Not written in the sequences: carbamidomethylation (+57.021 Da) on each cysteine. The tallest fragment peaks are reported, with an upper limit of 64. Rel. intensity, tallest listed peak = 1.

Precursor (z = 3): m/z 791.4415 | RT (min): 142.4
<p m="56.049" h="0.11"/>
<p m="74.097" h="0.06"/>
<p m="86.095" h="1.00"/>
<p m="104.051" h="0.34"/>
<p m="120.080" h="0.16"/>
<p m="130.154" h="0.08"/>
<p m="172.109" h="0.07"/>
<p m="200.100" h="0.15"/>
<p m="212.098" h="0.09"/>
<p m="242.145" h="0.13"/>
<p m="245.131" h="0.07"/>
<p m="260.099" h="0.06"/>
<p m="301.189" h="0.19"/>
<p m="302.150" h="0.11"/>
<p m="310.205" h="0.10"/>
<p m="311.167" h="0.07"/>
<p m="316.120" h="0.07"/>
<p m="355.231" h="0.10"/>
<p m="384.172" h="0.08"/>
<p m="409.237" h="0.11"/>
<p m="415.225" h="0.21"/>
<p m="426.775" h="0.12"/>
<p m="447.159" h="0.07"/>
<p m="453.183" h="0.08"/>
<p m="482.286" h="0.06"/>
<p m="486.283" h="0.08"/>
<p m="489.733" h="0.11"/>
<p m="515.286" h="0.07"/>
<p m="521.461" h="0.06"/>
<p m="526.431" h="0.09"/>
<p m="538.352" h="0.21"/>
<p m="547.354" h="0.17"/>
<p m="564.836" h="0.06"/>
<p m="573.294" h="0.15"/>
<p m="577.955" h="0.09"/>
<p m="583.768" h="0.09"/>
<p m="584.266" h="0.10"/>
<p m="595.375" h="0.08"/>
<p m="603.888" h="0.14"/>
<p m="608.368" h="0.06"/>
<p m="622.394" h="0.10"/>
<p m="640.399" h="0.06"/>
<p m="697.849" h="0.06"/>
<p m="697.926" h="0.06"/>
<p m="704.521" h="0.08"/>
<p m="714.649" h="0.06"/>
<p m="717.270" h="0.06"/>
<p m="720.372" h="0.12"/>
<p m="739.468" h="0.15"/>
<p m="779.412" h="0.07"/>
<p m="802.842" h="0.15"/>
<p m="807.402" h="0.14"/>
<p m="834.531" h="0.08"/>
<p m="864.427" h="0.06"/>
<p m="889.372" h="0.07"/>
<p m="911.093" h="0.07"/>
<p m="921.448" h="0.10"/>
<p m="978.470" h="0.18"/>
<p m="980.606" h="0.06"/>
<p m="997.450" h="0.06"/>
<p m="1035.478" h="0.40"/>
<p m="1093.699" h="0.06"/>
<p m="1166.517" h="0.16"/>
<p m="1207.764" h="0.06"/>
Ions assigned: y3 = 301.189, y5 = 415.225, y7 = 573.294, y8 = 720.372, y9 = 807.402, y10 = 864.427, y11 = 921.448, y12 = 978.470, y12^2 = 489.733, y13 = 1035.478, y14 = 1166.517, y14^2 = 583.768, b2 = 200.100, b6 = 640.399, b7 = 739.468, b9 = 980.606, b10 = 1093.699, b4-17 = 409.237, b6-18 = 622.394, b8-18 = 834.531, a2 = 172.109, internal LM = 245.131, internal LMG = 302.150, internal LQL = 355.231, immonium L/I = 86.095, immonium M = 104.051, immonium F = 120.080, y14^2 13C = 584.266
Putative IDs: {"QAILLTVLQLLMGGGGSFSAGGPGK": "confident"}
PTMs: none | Chemical formula: C106H178N28O31S | Cleavages seen: 15 of 24 | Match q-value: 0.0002 | Source protein: Complex III subunit II (L484_026297, W9RH22) | Precursor neutral mass: 2371.303 Da | Stretches of unproven order: Q1-A2, I3-T6, L8-Q9, S19-A20, P23-K25

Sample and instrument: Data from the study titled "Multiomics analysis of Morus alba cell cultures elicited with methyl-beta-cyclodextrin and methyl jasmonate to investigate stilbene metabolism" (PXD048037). The biological material was derived from Morus alba. Conditions of this sample: material: suspension culture cells; extract: total protein, phenol extraction, tryptic digest; time: 72 h. The digest was prepared with trypsin. Peptides were fragmented with CID and the spectra were recorded on 6550 iFunnel Q-TOF LC/MS.